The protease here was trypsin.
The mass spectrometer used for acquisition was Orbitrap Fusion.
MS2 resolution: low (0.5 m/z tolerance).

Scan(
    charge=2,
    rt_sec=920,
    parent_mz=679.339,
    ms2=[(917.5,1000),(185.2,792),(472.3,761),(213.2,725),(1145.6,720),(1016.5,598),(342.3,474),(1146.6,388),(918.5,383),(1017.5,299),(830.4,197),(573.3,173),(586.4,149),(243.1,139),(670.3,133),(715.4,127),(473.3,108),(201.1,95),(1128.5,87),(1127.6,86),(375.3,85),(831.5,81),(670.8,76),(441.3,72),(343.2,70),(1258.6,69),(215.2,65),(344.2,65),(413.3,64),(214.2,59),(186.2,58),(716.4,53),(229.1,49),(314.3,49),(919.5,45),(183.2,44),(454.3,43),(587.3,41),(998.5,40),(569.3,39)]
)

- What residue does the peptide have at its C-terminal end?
  K = lysine.

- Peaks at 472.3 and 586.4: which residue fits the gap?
  A gap of 114.1 fits asparagine (N), residue mass 114.0.

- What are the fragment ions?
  {"917.5": "y8", "185.2": "a2", "472.3": "y4", "213.2": "b2", "1145.6": "y10", "1016.5": "y9", "342.3": "b3", "1146.6": "y10 13C", "918.5": "y8 13C", "1017.5": "y9 13C", "830.4": "y7", "573.3": "y10(2+)", "586.4": "y5", "670.3": "precursor-H2O(2+)", "715.4": "y6", "473.3": "y4 13C", "1128.5": "y10-NH3", "1127.6": "y10-H2O", "375.3": "y3", "831.5": "y7 13C", "441.3": "b4", "1258.6": "y11", "413.3": "a4", "716.4": "y6 13C", "314.3": "a3", "454.3": "y4-H2O", "587.3": "y5 13C", "998.5": "y9-H2O", "569.3": "y5-NH3"}

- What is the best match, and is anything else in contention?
  VLEVSDENPPMK, confident, 99%

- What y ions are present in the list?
  y3, y4, y5, y6, y7, y8, y9, y10 and y11.

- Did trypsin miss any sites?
  None.

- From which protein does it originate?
  Uncharacterized protein (Nmar_0836, A9A5M1), residues 176 to 187.